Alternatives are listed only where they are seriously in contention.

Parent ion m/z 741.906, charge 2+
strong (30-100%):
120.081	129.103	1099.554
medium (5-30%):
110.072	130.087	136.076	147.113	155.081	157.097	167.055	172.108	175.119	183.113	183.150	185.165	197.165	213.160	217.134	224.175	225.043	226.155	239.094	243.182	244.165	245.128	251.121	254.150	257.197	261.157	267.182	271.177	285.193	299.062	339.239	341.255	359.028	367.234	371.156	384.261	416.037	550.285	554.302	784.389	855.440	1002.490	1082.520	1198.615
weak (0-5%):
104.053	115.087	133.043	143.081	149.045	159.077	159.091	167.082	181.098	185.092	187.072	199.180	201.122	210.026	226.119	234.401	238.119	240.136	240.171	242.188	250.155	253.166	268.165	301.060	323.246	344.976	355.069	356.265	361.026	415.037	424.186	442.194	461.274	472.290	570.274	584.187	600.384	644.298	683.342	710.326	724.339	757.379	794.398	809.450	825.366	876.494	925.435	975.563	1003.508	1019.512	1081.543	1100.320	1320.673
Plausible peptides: {"(+43.01)-KLVPFATELHER": "confident, 99%"}
Bond coverage: 9 of 11; Protein match: Apolipoprotein A-IV (APOA4, P06727); Taxon: Homo sapiens; Order not fixed by the main ion series: L9-E11
Explained peaks:
m/z 175.119: y1
m/z 554.302: y4
m/z 683.342: y5
m/z 784.389: y6
m/z 855.440: y7
m/z 1002.490: y8
m/z 1099.554: y9
m/z 550.285: y9^2+
m/z 1198.615: y10
m/z 172.108: b1
m/z 285.193: b2
m/z 384.261: b3
m/z 424.186: y3-NH3
m/z 1081.543: y9-H2O
m/z 1082.520: y9-NH3
m/z 267.182: b2-H2O
m/z 268.165: b2-NH3
m/z 367.234: b3-NH3
m/z 257.197: a2
m/z 356.265: a3
m/z 110.072: imm(H)
m/z 120.081: imm(F)

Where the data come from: The material is from Homo sapiens. Experimental condition: material: lung tissue; clinical group: lung squamous cell carcinoma tumor; method: label-free LC-MS/MS, Q Exactive, basic reversed-phase fractionation; fraction: bRPLC fraction 10. Digested with trypsin. Precursors were fragmented using HCD.